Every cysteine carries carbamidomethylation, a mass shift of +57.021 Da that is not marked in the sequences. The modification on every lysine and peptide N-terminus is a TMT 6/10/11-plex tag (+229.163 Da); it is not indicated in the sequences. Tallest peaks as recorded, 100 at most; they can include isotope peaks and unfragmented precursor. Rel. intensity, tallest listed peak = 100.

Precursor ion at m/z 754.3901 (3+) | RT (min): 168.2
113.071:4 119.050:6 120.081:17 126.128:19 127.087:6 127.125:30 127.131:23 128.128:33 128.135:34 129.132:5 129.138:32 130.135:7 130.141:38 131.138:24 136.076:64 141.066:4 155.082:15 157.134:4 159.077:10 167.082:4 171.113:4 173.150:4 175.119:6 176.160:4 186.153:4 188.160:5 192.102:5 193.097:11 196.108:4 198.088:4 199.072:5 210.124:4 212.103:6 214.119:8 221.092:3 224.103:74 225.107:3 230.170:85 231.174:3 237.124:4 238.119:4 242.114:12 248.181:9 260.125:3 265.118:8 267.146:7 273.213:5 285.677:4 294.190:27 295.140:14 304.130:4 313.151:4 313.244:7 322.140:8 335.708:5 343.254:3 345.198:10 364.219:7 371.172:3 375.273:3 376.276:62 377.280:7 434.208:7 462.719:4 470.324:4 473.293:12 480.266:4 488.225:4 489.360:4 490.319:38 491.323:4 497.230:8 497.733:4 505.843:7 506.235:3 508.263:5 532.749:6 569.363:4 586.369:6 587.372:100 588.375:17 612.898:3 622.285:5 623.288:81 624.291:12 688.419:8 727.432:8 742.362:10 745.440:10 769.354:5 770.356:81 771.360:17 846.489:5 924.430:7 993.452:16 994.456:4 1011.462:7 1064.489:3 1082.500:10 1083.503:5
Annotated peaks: no assignments
Potential peptides: no peptide assigned
Observed mass: 2260.148 Da

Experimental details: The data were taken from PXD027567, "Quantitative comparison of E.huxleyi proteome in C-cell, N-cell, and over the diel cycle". organism=Emiliania huxleyi. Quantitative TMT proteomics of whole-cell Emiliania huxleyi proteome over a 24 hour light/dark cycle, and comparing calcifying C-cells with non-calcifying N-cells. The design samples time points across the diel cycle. Digestion enzyme: trypsin. MS/MS on Q Exactive HF, fragmentation by HCD.